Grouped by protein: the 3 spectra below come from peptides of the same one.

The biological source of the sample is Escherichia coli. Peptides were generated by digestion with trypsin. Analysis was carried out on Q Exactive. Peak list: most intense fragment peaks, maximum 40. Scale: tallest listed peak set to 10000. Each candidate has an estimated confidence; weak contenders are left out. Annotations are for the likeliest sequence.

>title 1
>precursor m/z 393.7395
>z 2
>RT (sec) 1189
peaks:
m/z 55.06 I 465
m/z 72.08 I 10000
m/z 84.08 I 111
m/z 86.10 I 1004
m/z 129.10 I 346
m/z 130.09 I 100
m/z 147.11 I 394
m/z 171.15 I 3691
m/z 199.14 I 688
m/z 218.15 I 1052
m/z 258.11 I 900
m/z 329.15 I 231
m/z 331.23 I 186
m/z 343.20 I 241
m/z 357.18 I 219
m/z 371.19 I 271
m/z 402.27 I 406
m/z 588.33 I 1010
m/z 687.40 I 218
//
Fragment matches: 147.11: y1 +K | 218.15: y2 +A | 331.23: y3 +I | 402.27: y4 +A | 588.33: y6 +AD | 687.40: y7 +V | 199.14: b2 +VV | 129.10: y1-H2O | 130.09: y1-NH3 | 171.15: a2 | 258.11: int. ADA | 357.18: int. VADA | 371.19: int. ADAI | 72.08: imm V | 84.08: imm K-NH3 | 86.10: imm L/I
Peptide candidates: {"VVADAIAK": 0.99}

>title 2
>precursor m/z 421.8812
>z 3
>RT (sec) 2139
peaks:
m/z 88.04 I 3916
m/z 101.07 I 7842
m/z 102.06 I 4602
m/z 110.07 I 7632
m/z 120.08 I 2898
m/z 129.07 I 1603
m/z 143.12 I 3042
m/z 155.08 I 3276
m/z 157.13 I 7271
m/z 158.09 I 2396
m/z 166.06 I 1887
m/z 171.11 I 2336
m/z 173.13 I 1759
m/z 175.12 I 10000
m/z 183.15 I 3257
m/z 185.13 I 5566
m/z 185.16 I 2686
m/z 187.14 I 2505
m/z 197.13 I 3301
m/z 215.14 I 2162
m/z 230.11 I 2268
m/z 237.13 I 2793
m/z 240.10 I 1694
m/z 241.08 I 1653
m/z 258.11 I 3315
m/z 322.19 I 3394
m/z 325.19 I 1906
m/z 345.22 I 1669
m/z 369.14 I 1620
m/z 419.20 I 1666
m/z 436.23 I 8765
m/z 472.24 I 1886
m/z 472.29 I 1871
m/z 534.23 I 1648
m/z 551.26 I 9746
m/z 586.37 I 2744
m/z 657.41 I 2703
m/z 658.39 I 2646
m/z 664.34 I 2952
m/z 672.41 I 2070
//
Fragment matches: 175.12: y1 +R | 322.19: y2 +F | 436.23: y3 +N | 551.26: y4 +D | 664.34: y5 +L | 215.14: b2 +LT | 472.24: b4 +QE | 158.09: y1-NH3 | 419.20: y3-NH3 | 534.23: y4-NH3 | 197.13: b2-H2O | 325.19: b3-H2O | 187.14: a2 | 88.04: imm D | 101.07: imm Q | 102.06: imm E | 120.08: imm F
Peptide candidates: {"LTQEQLDNFR": 0.99}

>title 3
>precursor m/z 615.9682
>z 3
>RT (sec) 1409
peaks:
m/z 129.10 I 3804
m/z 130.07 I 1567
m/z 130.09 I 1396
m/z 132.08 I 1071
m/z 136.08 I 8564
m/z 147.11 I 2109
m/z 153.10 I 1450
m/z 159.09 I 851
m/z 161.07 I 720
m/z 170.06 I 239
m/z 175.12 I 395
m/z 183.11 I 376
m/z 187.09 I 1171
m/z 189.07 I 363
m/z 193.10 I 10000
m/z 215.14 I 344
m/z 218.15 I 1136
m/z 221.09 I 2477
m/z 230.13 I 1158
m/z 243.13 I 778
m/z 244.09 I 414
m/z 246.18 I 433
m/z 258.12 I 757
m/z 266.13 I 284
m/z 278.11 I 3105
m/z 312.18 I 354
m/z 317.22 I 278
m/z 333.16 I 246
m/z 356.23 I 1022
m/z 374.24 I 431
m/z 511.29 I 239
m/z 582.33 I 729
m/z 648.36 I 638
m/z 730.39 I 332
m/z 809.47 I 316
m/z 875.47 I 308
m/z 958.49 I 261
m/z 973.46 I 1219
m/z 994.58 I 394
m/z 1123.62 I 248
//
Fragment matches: 147.11: y1 +K | 246.18: y2 +V | 374.24: y3 +Q | 511.29: y4 +H | 582.33: y5 +A | 809.47: y7 +NI | 994.58: y9 +GK | 1123.62: y10 +E | 221.09: b2 +GY | 278.11: b3 +G | 129.10: y1-H2O | 130.09: y1-NH3 | 356.23: y3-H2O | 193.10: a2 | 161.07: int. GM-CO | 189.07: int. GM | 244.09: int. GDA | 266.13: int. HQ | 136.08: imm Y
Peptide candidates: {"GYGMGDAAEGKNIAHQVK": 0.99}

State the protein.
Pyruvate dehydrogenase E1 component (aceE, P0AFG9).

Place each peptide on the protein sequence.
LTQEQLDNFR (158-167), GYGMGDAAEGKNIAHQVK (394-411), VVADAIAK (867-874).

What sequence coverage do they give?
Together they cover 36 out of 887 residues (4%).